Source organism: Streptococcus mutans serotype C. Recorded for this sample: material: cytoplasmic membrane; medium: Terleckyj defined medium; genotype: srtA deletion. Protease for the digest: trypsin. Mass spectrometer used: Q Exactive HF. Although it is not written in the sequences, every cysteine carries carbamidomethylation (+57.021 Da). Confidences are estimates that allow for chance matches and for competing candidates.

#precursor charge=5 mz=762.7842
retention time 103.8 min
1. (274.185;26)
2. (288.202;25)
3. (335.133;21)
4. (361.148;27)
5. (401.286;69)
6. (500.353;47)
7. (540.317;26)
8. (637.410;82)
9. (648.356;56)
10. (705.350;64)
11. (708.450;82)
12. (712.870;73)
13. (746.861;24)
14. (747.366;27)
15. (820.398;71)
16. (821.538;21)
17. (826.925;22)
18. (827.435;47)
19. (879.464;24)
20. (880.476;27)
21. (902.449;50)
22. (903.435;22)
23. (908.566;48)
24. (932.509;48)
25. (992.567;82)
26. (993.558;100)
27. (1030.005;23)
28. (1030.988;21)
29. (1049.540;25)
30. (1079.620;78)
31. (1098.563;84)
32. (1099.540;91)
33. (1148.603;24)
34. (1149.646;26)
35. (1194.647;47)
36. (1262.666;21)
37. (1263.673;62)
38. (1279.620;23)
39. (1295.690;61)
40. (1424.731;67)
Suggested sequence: VMLNALHAAQNSQNFIYNGAEVETDGNSLAHVILR, 0.90
Modified residues: none
Chemical formula: C165H261N49O53S
Precursor mass error: -2.9 ppm
Backbone bonds with an ion: 15 of 34
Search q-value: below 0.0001
Protein's organism: Streptococcus mutans
Labelled peaks: [(708.450, "y6"), (637.410, "y5"), (1079.620, "y10"), (712.870, "y13++"), (820.398, "b15++"), (401.286, "y3"), (1424.731, "y13"), (1295.690, "y12"), (648.356, "y12++"), (908.566, "y8"), (1194.647, "y11"), (500.353, "y4"), (747.366, "b14++ M+1"), (540.317, "y10++"), (1049.540, "b10"), (288.202, "y2"), (746.861, "b14++"), (826.925, "y15++"), (821.538, "y7"), (335.133, "internal YNG")]